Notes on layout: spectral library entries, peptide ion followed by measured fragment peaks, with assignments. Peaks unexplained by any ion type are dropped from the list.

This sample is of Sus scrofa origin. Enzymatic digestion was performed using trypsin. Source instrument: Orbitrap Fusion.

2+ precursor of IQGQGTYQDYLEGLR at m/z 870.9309
<175.118, 13> [y1]
<225.124, 22> [b2-NH3]
<242.149, 39> [b2]
<299.172, 11> [b3]
<345.224, 23> [y3]
<474.267, 12> [y4]
<587.354, 16> [y5]
<741.856, 15> [y13-NH3²⁺]
<750.403, 26> [y6]
<805.392, 14> [y14-H2O²⁺]
<805.887, 17> [y14-NH3²⁺]
<814.403, 11> [y14²⁺]
<861.924, 14> [prec-H2O²⁺]
<865.443, 29> [y7]
<976.466, 11> [y8-NH3]
<993.501, 39> [y8]
<1156.562, 41> [y9]
<1257.621, 28> [y10]
<1314.636, 74> [y11]
<1482.706, 16> [y13-NH3]
<1499.712, 100> [y13]
P(correct): 0.99

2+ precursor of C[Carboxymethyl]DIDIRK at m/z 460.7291
<129.102, 7> [y1-H2O]
<130.086, 5> [y1-NH3]
<134.027, 33> [a1]
<147.113, 8> [y1]
<201.123, 9> [internal-DI-CO]
<229.118, 5> [internal-DI]
<249.054, 33> [a2]
<259.038, 11> [b2-H2O]
<266.166, 3> [y4²⁺]
<270.191, 3> [internal-IR]
<277.049, 84> [b2]
<303.214, 15> [y2]
<322.708, 36> [y5²⁺]
<372.122, 3> [b3-H2O]
<380.222, 17> [y6²⁺]
<385.219, 5> [internal-DIR]
<390.133, 5> [b3]
<398.287, 3> [y3-H2O]
<399.273, 3> [y3-NH3]
<416.298, 92> [y3]
<451.723, 23> [prec-H2O²⁺]
<487.150, 2> [b4-H2O]
<498.303, 3> [internal-IDIR]
<505.160, 8> [b4]
<513.314, 6> [y4-H2O]
<514.302, 4> [y4-NH3]
<531.325, 100> [y4]
<627.385, 3> [y5-NH3]
<644.408, 51> [y5]
<759.433, 18> [y6]
<774.344, 3> [b6]
P(correct): 0.99